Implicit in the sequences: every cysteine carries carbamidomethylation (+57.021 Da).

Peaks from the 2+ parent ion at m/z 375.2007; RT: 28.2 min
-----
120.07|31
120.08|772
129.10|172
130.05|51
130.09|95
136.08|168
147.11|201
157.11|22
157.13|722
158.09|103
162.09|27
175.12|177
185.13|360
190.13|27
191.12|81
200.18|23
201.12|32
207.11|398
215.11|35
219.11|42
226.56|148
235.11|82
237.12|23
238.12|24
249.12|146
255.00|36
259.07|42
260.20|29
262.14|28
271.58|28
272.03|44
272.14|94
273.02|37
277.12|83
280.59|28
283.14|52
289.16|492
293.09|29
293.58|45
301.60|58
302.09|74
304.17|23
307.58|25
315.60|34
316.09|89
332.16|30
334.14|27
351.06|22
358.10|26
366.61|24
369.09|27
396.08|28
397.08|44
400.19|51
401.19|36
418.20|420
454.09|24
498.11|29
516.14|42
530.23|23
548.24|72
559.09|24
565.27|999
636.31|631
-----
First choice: LAFEGGR (confident)
Mods: none | Elemental formula: C33H52N10O10 | Precursor error: +0.1 ppm | Explained intensity: 68% | Species: Fervidobacterium pennivorans | Neutral mass: 748.387 Da
Interpreted peaks: 120.08 (immonium F), 157.11 (y1-H2O), 157.13 (a2), 158.09 (y1-NH3), 175.12 (y1), 185.13 (b2), 191.12 (internal AF-CO), 215.11 (y2-NH3), 219.11 (internal AF), 249.12 (internal FE-CO), 272.14 (y3-NH3), 277.12 (internal FE), 283.14 (y5^2+), 289.16 (y3), 334.14 (internal FEG), 400.19 (y4-H2O), 418.20 (y4), 548.24 (y5-NH3), 565.27 (y5), 636.31 (y6)

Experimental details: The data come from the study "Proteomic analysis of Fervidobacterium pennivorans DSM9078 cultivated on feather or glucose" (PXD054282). The analysed material came from Fervidobacterium pennivorans DSM 9078. Sample details: strain: DSM 9078; genome: CP003260. The digest was prepared with trypsin. Analysis was carried out on Orbitrap Exploris 480.